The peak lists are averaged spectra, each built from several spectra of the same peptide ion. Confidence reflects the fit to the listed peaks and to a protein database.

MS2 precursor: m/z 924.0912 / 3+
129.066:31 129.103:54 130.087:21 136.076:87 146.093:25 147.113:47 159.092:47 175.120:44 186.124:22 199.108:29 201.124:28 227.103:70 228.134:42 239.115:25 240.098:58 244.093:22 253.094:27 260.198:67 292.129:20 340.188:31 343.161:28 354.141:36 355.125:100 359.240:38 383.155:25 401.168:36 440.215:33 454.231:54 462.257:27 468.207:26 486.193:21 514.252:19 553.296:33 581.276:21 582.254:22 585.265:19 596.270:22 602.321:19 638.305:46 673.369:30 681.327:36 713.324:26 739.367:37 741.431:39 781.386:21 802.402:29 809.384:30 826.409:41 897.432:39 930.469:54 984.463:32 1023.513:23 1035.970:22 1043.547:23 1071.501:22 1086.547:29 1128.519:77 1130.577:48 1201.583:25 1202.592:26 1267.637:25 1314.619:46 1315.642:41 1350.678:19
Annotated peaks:
  147.113 y1 +K
  260.198 y2 +L
  462.257 y4 +SD
  739.367 y7 +GGY
  897.432 y9 +GT
  984.463 y10 +S
  1071.501 y11 +S
  1128.519 y12 +G
  129.103 y1-18
  130.087 y1-17
  440.215 y9-18^2
  239.115 b2-18
  240.098 b2-17
  354.141 b3-18
  355.125 b3-17
  468.207 b4-17
  582.254 b5-17
  681.327 b6-17
  781.386 b7-18
  1023.513 b9-18
  638.305 b11-18^2
  1035.970 b19-18^2
  201.124 VT internal
  228.134 LN internal
  244.093 QD internal
  253.094 HD internal
  343.161 DLN internal
  136.076 Y immonium
  159.092 W immonium
Interpretation: QQDLNVTLEHDYWGSSGTGGYSDLK
Assignment confidence: 90%
Other contenders: none
Modified residues: none; Elemental formula: C120H176N32O44; Cleavages seen: 8 of 24; Protein match: Cellulose synthase operon protein C (bcsC, P37650); Protein's organism: Escherichia coli

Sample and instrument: The analysed material came from Escherichia coli. Fragmentation by HCD.